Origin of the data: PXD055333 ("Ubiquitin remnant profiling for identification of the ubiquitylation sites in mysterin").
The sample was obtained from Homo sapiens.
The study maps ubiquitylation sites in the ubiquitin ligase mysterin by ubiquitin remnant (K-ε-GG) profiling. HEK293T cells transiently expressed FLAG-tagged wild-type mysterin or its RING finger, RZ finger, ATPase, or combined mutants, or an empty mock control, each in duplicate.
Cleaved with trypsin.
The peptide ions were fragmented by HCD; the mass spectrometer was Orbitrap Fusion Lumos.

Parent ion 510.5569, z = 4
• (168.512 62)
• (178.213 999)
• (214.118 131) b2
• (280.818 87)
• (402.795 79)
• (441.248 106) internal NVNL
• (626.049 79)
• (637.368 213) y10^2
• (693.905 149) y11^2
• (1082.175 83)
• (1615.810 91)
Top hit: VNVNLLIYLLNKKFYGK, 60%